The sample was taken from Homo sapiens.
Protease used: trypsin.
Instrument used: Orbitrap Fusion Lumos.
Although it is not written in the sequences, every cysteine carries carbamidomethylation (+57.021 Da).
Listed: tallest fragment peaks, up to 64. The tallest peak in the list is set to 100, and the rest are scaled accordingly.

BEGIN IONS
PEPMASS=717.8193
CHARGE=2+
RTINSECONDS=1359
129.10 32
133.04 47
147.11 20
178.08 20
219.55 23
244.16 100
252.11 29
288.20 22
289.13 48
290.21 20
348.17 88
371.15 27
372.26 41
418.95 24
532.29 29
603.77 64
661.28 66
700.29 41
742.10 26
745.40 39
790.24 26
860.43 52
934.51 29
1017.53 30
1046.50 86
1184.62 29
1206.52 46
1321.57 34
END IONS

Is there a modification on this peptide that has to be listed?
No, none.

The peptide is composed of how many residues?
Length: 12 residues.

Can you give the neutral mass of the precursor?
1433.624 Da, calculated as (m/z − 1.00728) × 2.

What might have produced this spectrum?
* LDCGEDNVCKPK (confidence 0.99)

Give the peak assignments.
129.10 (y(1)-H2O) | 133.04 (imm. C(cam)) | 147.11 (y(1)) | 244.16 (y(2)) | 289.13 (int CK) | 372.26 (y(3)) | 532.29 (y(4)) | 603.77 (y(10)(2+)) | 661.28 (y(11)(2+)) | 745.40 (y(6)) | 860.43 (y(7)) | 1046.50 (y(9)) | 1206.52 (y(10)) | 1321.57 (y(11))

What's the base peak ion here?
The signal at m/z 244.16 is annotated y(2): the last 2 residues (PK), charge 1+.